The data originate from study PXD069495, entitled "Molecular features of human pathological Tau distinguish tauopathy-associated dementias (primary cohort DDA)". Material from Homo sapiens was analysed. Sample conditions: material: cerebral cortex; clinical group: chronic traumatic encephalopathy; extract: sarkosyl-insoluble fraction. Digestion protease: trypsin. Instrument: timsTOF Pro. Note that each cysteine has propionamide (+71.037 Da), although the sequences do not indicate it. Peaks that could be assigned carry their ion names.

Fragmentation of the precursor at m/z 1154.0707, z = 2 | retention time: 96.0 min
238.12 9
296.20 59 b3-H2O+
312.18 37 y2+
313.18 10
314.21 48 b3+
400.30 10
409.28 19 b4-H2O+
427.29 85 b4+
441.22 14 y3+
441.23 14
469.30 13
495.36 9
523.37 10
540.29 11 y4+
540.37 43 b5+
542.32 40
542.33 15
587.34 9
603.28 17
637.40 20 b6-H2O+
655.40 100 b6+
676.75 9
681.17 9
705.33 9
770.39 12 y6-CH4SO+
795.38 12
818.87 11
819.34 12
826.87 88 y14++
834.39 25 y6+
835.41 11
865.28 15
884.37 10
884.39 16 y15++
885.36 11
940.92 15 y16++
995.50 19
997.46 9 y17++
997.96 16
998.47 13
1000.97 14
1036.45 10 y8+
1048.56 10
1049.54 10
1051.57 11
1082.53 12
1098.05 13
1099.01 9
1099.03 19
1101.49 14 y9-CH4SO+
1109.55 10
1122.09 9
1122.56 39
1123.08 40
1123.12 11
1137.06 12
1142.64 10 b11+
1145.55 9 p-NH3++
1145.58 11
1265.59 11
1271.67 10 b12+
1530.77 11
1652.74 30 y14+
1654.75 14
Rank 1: ISLLLDPGSFVESDM[Oxidation]FVEHR (confident, 99%)
Modifications: oxidation on M15 | Calculated monoisotopic mass: 2306.1253 Da | Matched intensity: 54% | Backbone bonds with an ion: 10 of 19 | Measured neutral mass: 2306.127 Da | Order not shown by the fragments: I1-L3, P7-V11, S13-D14, M15-F16, H19-R20